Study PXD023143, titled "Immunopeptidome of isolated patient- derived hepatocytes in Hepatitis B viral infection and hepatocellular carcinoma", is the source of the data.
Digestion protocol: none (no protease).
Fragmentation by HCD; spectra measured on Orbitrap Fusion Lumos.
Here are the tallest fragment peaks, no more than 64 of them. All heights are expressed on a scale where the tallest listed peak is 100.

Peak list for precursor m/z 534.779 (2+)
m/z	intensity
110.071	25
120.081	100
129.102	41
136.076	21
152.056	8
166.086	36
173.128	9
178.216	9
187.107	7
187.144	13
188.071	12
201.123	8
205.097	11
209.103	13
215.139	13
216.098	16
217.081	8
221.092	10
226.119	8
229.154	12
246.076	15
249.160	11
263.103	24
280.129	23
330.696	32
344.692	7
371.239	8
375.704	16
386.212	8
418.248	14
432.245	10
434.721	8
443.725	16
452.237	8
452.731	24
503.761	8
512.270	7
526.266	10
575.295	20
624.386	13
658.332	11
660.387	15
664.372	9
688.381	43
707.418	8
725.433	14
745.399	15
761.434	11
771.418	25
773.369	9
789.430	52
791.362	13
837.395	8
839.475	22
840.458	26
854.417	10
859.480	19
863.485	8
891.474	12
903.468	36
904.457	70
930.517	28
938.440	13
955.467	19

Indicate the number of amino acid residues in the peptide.
9 residues.

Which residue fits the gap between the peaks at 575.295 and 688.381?
Difference 113.086, in line with leucine or isoleucine (L/I) (residue mass 113.084).

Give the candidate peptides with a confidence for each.
ITRM[Oxidation]GLTNF [confident, 99%]

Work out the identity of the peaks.
120.08 [imm F], 166.09 [y1], 187.14 [a2], 215.14 [b2], 216.10 [int. TN], 263.10 [y2-NH3], 280.13 [y2], 344.69 [b6^2+], 371.24 [b3], 386.21 [b7-H2O^2+], 443.73 [b8-NH3^2+], 452.24 [b8^2+], 526.27 [precursor-NH3^2+], 575.30 [b5], 660.39 [a6], 688.38 [b6], 725.43 [b7-CH4SO], 761.43 [a7], 771.42 [b7-H2O], 789.43 [b7], 837.40 [y7-NH3], 839.48 [b8-CH4SO], 854.42 [y7], 903.47 [b8], 938.44 [y8-NH3], 955.47 [y8]

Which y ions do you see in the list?
y1, y2, y7 and y8.

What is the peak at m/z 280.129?
That peak, m/z 280.129, is y2: the last 2 residues (NF), charge 1+.

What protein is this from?
LIM domain-binding protein 2 (LDB2, O43679), residues 191 to 199.